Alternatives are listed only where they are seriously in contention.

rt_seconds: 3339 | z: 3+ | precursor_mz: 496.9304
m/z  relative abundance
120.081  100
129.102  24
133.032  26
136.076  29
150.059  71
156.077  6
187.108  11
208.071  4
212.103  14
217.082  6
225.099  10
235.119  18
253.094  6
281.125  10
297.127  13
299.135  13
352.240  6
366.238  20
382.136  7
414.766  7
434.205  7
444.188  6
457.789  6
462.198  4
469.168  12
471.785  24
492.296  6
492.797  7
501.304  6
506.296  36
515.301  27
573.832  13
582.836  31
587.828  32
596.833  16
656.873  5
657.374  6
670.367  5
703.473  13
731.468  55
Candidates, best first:
- KRLVPHPNSYFM (prob. 0.99)
Modifications: none; Molecular formula: C69H105N19O16S; Calculated mass: 1487.7707 Da; Error: -0.9 ppm; Share of listed intensity explained: 71%; Backbone bonds with an ion: 6 of 11; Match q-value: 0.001; From protein: 40S ribosomal protein S27 (LOC113499356, A0A7E5W4Q2); Precursor neutral mass: 1487.769 Da; Termini: one end was not made by the enzyme; Order not fixed by the main ion series: K1-H6
Assigned peaks: y1 at 150.059, y2 at 297.127, b6 at 731.468, b6 2+ at 366.238, b7 2+ at 414.766, b8 2+ at 471.785, b9 2+ at 515.301, b10 2+ at 596.833, b11 2+ at 670.367, b9-H2O 2+ at 506.296, b10-H2O 2+ at 587.828, a6 at 703.473, int PN at 212.103, int PH at 235.119, int PNS-H2O at 281.125, int PNS at 299.135, int PNSY at 462.198, F immonium at 120.081, Y immonium at 136.076

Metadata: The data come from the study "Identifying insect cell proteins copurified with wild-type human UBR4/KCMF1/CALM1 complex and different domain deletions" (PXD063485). This sample is of Trichoplusia ni origin. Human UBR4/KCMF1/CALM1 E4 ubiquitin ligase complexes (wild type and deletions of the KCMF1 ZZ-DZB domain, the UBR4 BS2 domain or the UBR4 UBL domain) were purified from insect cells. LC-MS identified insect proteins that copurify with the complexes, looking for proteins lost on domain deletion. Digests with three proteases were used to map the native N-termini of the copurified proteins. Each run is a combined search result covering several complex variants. Recorded for this sample: strain: High Five cells; material: purified recombinant human UBR4/KCMF1/CALM1 complex with copurified insect proteins; extract: HisTrap affinity and size-exclusion purification. Digested with Asp-N. The spectra come from Orbitrap Exploris 480, and fragmentation was by HCD.